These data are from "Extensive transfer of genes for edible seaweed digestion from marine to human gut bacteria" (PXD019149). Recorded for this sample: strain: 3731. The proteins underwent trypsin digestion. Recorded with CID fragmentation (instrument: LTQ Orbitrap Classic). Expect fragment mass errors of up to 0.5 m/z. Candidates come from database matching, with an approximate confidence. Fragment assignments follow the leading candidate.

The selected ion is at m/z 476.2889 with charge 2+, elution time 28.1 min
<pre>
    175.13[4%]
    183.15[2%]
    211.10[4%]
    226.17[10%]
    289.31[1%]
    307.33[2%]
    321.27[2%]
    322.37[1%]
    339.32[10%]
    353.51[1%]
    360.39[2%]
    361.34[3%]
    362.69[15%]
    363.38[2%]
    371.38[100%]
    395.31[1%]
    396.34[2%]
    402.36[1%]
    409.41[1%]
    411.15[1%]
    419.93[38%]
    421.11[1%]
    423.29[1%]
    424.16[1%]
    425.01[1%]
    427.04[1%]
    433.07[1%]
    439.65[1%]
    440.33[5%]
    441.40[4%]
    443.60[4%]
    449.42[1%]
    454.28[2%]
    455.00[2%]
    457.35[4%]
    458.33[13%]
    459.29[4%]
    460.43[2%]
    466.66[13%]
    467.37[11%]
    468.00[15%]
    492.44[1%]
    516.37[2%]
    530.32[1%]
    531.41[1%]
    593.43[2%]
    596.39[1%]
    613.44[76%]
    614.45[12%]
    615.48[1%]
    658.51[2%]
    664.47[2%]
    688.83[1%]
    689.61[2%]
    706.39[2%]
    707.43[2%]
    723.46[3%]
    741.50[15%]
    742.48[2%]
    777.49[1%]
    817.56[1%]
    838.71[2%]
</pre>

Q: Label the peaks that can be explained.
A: {"y1 +R": 175.13, "y4 +NLN": 516.37, "y5 +P": 613.44, "y6 +K": 741.50, "y6^2": 371.38, "y7^2 +P": 419.93, "b2 +LP": 211.10, "b3 +K": 339.32, "y6-18": 723.46, "b3-18": 321.27, "a2": 183.15, "prec-18^2": 467.37, "y5 iso1": 614.45, "y6 iso1": 742.48}

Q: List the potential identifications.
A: LPKPNLNR
P(correct): 0.99